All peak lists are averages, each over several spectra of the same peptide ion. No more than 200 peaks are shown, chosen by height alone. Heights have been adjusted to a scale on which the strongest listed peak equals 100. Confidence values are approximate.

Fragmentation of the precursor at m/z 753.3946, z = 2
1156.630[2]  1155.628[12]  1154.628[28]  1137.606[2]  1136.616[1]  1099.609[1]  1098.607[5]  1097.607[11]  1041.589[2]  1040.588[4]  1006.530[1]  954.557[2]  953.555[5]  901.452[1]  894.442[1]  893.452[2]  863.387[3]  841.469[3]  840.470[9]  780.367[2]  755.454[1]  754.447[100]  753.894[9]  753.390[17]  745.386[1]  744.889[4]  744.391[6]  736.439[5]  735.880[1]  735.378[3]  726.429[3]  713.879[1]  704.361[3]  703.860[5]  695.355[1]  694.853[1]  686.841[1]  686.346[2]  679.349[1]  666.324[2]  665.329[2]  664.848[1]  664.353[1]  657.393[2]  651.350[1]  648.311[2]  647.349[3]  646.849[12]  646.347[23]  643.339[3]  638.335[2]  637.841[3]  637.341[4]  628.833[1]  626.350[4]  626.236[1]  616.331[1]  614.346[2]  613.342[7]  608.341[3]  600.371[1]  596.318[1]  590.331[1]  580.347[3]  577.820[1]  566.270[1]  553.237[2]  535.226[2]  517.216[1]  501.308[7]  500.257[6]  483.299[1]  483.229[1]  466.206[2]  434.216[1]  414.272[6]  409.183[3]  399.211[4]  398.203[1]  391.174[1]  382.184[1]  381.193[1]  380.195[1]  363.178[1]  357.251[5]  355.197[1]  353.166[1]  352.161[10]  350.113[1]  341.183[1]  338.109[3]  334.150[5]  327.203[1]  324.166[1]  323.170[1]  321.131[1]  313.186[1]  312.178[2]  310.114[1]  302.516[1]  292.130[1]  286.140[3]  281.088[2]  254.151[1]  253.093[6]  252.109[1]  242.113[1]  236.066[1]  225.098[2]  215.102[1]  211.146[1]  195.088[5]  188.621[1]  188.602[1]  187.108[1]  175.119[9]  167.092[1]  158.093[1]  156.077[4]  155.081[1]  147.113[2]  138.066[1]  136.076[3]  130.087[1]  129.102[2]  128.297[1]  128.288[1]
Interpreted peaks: 175.119 y1 +R, 312.178 y2 +H, 399.211 y3 +S, 500.257 y4 +T, 613.342 y5 +L, 726.429 y6 +I, 840.470 y7 +N, 953.555 y8 +I, 1040.588 y9 +S, 1097.607 y10 +G, 1154.628 y11 +G, 577.820 y11++, 646.347 y12++ +H, 703.860 y13++ +D, 215.102 b2 +VD, 352.161 b3 +H, 409.183 b4 +G, 466.206 b5 +G, 553.237 b6 +S, 666.324 b7 +I, 780.367 b8 +N, 893.452 b9 +I, 1006.530 b10 +L, 158.093 y1-NH3, 382.184 y3-NH3, 483.229 y4-NH3, 596.318 y5-NH3, 1136.616 y11-H2O, 1137.606 y11-NH3, 637.341 y12-H2O++, 694.853 y13-H2O++, 334.150 b3-H2O, 391.174 b4-H2O, 535.226 b6-H2O, 648.311 b7-H2O, 187.108 a2, 324.166 a3, 381.193 a4, 638.335 a7, 744.391 parent-H2O++, 753.390 parent++, 167.092 internal HG-CO, 195.088 internal HG, 225.098 internal SH, 252.109 internal HGG, 253.093 internal DH, 310.114 internal DHG, 313.186 y2 13C, 353.166 b3 13C, 614.346 y5 13C, 637.841 y12-H2O++ 13C, 646.849 y12++ 13C, 647.349 y12++ 13C2, 695.355 y13-H2O++ 13C, 704.361 y13++ 13C, 744.889 parent-H2O++ 13C, 745.386 parent-H2O++ 13C2, 753.894 parent++ 13C, 841.469 y7 13C, 894.442 b9 13C, 954.557 y8 13C, 1041.589 y9 13C, 1098.607 y10 13C, 1099.609 y10 13C2, 1155.628 y11 13C, 1156.630 y11 13C2
Best candidate: VDHGGSINILTSHR (prob. 0.99)
Mods: none
Protein match: Probable dimethyl sulfoxide reductase chain YnfF (ynfF, P77783)

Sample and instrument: Sample: Escherichia coli. The peptide ions were fragmented by HCD.